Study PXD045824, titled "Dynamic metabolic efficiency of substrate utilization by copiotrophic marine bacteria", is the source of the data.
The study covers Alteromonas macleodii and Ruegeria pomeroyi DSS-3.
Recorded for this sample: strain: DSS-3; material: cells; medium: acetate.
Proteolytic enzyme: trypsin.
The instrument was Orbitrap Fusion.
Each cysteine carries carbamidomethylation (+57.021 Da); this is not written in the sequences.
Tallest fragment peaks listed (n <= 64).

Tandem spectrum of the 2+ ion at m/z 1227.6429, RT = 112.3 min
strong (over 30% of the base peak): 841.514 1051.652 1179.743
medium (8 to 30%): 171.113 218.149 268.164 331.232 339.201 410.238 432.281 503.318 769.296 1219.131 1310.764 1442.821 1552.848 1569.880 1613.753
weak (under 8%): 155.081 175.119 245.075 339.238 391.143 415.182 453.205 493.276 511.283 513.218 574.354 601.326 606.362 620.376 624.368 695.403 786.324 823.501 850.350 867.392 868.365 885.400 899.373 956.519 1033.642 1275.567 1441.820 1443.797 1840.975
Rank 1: GLEDEANGVQMMKPIPGLAATLAK 0.99
Elemental formula: C106H180N28O34S2 | Precursor mass error: +2.2 ppm | Organism: Ruegeria pomeroyi | Observed mass: 2453.271 Da
Ion assignments: {"841.514": "y9", "1051.652": "y11", "1179.743": "y12", "1613.753": "b15", "1552.848": "y15-NH3", "432.281": "y4", "503.318": "y5", "339.201": "int PGLA", "1219.131": "prec-NH3 2+", "218.149": "y2", "1569.880": "y15", "268.164": "int IPG", "331.232": "y3", "410.238": "int PGLAA", "769.296": "b8-NH3", "171.113": "b2", "574.354": "y6", "1441.820": "y14", "868.365": "b9-NH3", "786.324": "b8", "867.392": "b9-H2O", "415.182": "b4", "339.238": "int KPI", "511.283": "int PGLAAT", "1033.642": "y11-H2O", "823.501": "y9-H2O", "885.400": "b9", "245.075": "int ED", "155.081": "int PG", "391.143": "int QMM"}